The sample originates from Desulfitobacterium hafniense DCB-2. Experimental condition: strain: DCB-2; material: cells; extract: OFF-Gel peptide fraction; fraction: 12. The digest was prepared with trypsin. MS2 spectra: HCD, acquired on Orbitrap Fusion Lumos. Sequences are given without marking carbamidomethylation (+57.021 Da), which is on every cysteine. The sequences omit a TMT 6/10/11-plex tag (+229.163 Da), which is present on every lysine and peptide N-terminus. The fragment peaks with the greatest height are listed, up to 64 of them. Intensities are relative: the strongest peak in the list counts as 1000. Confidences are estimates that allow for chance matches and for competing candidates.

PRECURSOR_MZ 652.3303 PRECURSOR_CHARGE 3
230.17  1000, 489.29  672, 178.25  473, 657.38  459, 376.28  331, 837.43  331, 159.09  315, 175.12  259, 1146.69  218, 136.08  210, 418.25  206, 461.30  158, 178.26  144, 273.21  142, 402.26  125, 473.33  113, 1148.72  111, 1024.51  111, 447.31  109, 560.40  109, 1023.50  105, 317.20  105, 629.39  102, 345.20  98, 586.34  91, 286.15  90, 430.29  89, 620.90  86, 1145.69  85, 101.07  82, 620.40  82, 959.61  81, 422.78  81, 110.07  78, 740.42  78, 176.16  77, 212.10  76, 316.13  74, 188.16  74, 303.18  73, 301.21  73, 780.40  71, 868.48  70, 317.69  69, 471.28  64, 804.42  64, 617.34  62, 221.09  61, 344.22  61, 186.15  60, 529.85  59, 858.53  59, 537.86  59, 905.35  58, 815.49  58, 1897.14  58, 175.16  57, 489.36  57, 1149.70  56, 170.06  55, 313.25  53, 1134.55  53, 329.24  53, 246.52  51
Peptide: STAPAM(ox)QWGYNSLQR
Assignment confidence: confident
Also possible: none found
Chemical formula: C82[13C]4H132N23[15N]O26S; Mass error: +6.2 ppm; Explained intensity: 56%; Cleavages seen: 12 of 14; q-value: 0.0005; Protein: Small ribosomal subunit protein uS12 (rpsL, B8G1W1); Location: 19-33; Neutral mass: 1953.969 Da; Order not shown by the fragments: N11-L13
Fragment matches:
y1: 175.12
y2: 303.18
y5: 617.34
y6: 780.40
y7: 837.43
y8: 1023.50
b1: 317.20
b2: 418.25
b3: 489.29
b4: 586.34
b5: 657.38
b6: 804.42
y2-NH3: 286.15
y9-NH3: 1134.55
b3-H2O: 471.28
b6-CH4SO: 740.42
b7-CH4SO: 868.48
a3: 461.30
a5: 629.39
internal PAM(ox): 316.13
imm(Q): 101.07
imm(Y): 136.08
imm(W): 159.09
tag ion: 230.17
y8 isotope: 1024.51